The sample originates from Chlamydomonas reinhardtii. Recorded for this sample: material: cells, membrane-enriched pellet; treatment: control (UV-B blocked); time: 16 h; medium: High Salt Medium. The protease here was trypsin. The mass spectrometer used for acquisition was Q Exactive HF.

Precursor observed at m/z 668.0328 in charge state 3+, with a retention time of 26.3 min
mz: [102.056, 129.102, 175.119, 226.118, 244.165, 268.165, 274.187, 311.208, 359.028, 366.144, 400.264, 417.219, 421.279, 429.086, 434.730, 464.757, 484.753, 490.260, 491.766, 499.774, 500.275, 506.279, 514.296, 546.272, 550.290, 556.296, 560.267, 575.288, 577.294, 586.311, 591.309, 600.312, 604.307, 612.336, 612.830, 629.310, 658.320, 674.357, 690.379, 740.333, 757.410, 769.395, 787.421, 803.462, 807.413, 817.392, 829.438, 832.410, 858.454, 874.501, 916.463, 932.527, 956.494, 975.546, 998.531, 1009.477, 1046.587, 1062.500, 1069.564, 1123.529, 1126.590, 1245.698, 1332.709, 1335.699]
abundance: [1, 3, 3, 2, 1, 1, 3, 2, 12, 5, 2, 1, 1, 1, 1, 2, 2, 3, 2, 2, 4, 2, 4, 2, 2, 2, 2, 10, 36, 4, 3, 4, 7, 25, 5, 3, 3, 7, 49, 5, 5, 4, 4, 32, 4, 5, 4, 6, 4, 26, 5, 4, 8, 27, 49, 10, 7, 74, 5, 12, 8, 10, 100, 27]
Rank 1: KLEEEKGAAATALLSSEVR, almost certain
Modified residues: none | Monoisotopic mass: 2001.0742 Da | Explained intensity: 31% | Backbone bonds with an ion: 12 of 18 | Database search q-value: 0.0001 | Stretches of unproven order: K1-E4, G7-A9, S16-E17
Annotation: 690.379 y6 | 577.294 y5 | 803.462 y7 | 975.546 y9 | 874.501 y8 | 1046.587 y10 | 757.410 b6 | 500.275 b4 | 600.312 b12++ | 591.309 b12-H2O++ | 629.310 b5 | 490.260 y4 | 274.187 y2 | 175.119 y1 | 560.267 y5-NH3 | 102.056 imm. E | 434.730 b8-NH3++
Looks chimeric with: IPGAPNLVAASGGGR, 2+, precursor 668.87. Ions: 268.165 b3 | 575.288 y7 | 674.357 y8 | 998.531 y11 | 1126.590 y13